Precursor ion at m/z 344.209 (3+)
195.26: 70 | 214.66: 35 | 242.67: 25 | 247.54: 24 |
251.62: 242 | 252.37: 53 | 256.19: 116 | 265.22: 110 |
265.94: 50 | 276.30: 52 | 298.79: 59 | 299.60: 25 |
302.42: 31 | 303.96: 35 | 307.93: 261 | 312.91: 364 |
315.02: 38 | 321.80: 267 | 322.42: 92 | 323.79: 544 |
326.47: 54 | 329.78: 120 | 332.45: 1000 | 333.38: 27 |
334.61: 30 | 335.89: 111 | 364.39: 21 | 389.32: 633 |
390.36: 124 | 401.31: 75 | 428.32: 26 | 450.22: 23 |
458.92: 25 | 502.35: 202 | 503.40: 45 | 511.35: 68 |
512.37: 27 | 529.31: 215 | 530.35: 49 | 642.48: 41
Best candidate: TKPTTIIEK [0.99]
Mods: none | Matched intensity: 49% | Protein match: Fatty acid-binding protein, heart (Fabp3, P11404) | Location: 37-45 | Organism: Mus musculus | Termini: one end was not made by the enzyme
Peaks accounted for:
b4++: 214.66
y4++: 251.62
b5-H2O++: 256.19
b5++: 265.22
y2: 276.30
y5++: 302.42
b6-H2O++: 312.91
b6++: 321.80
y3: 389.32
y3 M+1: 390.36
y7++: 401.31
b4: 428.32
y4: 502.35
y4 M+1: 503.40
b5: 529.31
b5 M+1: 530.35
b6: 642.48

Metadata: The origin of the sample is Mus musculus. Sample details: run type: fraction series; material: brain; extract: whole proteome, in-gel tryptic digest; fraction: 12. The proteins had been digested by trypsin. Instrument = LTQ Orbitrap; fragmentation = CID. Fragment masses are of low resolution, good to about 0.5 m/z.